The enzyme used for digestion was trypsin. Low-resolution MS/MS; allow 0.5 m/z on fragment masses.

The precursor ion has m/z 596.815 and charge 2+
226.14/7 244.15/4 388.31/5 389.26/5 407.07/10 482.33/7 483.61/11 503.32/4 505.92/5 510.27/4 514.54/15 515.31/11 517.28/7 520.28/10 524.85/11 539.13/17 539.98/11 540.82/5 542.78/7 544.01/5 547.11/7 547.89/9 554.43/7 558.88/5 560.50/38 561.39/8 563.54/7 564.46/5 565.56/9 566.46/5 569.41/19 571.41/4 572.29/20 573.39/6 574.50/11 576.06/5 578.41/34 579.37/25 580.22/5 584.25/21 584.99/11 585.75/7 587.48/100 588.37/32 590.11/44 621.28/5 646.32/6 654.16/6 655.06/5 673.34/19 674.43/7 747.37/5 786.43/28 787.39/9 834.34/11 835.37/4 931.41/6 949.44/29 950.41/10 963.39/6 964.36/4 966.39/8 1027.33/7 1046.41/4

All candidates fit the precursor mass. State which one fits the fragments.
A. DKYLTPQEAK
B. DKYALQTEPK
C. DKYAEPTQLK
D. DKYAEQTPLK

Option A, DKYLTPQEAK.

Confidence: near certain
Annotated peaks: b2-H2O at 226.14, b2 at 244.15, b3-H2O at 389.26, b3 at 407.07, b4-NH3 at 503.32, b4 at 520.28, y5 at 572.29, y5 iso1 at 573.39, precursor-H2O++ at 587.48, b5 at 621.28, y6 at 673.34, y6 iso1 at 674.43, y7 at 786.43, y7 iso1 at 787.39, y8-H2O at 931.41, y8 at 949.44, y8 iso1 at 950.41, b9 at 1046.41